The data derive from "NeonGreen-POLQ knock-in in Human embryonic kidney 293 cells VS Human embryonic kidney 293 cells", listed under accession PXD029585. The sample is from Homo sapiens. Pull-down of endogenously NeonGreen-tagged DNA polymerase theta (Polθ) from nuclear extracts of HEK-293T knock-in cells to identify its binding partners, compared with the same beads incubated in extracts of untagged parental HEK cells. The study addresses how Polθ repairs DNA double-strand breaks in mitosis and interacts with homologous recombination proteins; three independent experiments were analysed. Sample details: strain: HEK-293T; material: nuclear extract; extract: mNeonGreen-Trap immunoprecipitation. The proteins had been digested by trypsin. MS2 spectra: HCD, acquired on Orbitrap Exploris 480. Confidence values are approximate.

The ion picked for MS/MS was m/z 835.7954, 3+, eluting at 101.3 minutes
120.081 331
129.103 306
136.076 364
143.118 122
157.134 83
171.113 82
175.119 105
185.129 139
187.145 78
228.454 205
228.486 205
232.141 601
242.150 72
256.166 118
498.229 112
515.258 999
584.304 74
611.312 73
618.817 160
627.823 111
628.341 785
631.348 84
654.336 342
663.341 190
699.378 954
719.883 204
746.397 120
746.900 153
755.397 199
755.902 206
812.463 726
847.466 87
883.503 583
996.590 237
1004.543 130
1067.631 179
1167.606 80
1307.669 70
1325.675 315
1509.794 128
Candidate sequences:
1. KALDLGTFTGYSALALALALPADGR	99%
Chemical formula: C114H185N29O34 | Precursor error: +0.2 ppm | Share of listed intensity explained: 91% | Protein match: Catechol O-methyltransferase domain-containing protein 1 (COMTD1, Q86VU5)
Explained peaks: y1 175.119 | y2 232.141 | y5 515.258 | y6 628.341 | y7 699.378 | y8 812.463 | y9 883.503 | y10 996.590 | y11 1067.631 | b10 1004.543 | b11 1167.606 | b11++ 584.304 | b12++ 627.823 | b13 1325.675 | b13++ 663.341 | b14++ 719.883 | b15 1509.794 | b15++ 755.397 | b17++ 847.466 | y5-NH3 498.229 | y6-NH3 611.312 | b12-H2O++ 618.817 | b13-H2O 1307.669 | b13-H2O++ 654.336 | b15-H2O++ 746.397 | internal LG-CO 143.118 | internal AL-CO 157.134 | internal LG 171.113 | internal AL 185.129 | internal ALA 256.166 | F immonium 120.081 | Y immonium 136.076 | b15-H2O++ M+1 746.900 | b15++ M+1 755.902